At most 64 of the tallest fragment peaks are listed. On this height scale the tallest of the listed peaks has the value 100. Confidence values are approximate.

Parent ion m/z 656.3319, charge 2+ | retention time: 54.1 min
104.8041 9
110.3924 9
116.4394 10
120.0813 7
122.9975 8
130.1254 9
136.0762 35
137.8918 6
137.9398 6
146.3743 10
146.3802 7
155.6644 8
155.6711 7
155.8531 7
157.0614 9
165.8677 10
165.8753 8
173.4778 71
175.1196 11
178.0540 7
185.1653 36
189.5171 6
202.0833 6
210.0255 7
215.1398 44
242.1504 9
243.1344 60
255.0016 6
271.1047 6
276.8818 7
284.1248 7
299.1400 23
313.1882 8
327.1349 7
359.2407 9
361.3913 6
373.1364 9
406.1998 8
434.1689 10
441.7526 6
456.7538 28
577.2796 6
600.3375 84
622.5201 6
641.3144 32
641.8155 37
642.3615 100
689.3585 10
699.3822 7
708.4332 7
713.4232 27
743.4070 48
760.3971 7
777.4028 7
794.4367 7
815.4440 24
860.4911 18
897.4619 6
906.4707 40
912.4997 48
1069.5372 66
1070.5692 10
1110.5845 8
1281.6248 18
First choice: LEYYTPADLAR (0.99)
Elemental formula: C60H90N14O19; Calculated mass: 1310.6507 Da; Precursor error: -1.1 ppm; Matched intensity: 36%; Organism: Nitratidesulfovibrio vulgaris
Peak identities:
mz,ion
136.0762,imm(Y)
175.1196,y1
215.1398,a2
243.1344,b2
284.1248,int(PAD)
359.2407,y3
406.1998,b3
642.3615,y6
743.4070,y7
906.4707,y8
1069.5372,y9
Probable co-eluting peptide: LVQDEVPADTHALSAENR, charge 3, m/z 655.66; its peaks: y6 689.3585, y7 760.3971, y8 897.4619, y12 1281.6248

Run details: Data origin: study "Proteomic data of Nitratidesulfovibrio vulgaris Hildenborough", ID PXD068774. The biological source of the sample is Nitratidesulfovibrio vulgaris str. Hildenborough. Sample details: strain: Hildenborough DSM 644; material: whole cell pellet; treatment: no sulfamethoxazole; dose: 0 µM; medium: hydrogen, acetate, sulfate; time: day 31, late stationary phase; extract: tryptic digest of crude extract. Enzyme: trypsin. Acquisition details: instrument Orbitrap Fusion, fragmentation HCD.